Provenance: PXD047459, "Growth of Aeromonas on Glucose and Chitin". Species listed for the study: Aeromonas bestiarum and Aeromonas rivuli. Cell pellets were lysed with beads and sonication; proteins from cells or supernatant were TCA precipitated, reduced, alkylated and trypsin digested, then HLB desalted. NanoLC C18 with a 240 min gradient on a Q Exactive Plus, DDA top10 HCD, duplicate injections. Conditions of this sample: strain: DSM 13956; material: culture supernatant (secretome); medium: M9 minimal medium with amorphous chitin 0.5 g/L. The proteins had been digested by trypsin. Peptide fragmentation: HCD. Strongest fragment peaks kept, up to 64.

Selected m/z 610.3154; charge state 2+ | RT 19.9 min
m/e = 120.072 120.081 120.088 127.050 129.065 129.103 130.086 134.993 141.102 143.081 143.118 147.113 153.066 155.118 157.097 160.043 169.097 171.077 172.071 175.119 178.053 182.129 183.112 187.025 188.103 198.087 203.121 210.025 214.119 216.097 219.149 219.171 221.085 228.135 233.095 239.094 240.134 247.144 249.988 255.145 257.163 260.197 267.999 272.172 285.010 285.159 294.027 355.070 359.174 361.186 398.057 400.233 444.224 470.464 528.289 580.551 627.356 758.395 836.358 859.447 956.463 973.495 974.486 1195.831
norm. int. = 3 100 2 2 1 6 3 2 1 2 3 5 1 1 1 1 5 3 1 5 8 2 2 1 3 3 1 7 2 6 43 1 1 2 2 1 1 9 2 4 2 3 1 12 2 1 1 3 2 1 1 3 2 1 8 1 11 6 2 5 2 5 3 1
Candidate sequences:
#1 FVNTMVQQPR (prob. 99%)
Share of listed intensity explained: 71%; Cleavages seen: 8 of 9; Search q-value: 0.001; Measured neutral mass: 1218.616 Da; Order not shown by the fragments: F1-V2
Fragment assignments: 175.119: y1; 272.172: y2; 400.233: y3; 528.289: y4; 627.356: y5; 758.395: y6; 859.447: y7; 973.495: y8; 247.144: b2; 361.186: b3; 255.145: y2-17; 956.463: y8-17; 444.224: b4-18; 219.149: a2; 188.103: internal NT-28; 198.087: internal NT-18; 214.119: internal VN; 216.097: internal NT; 228.135: internal VQ; 233.095: internal TM; 359.174: internal MVQ; 120.081: imm(F)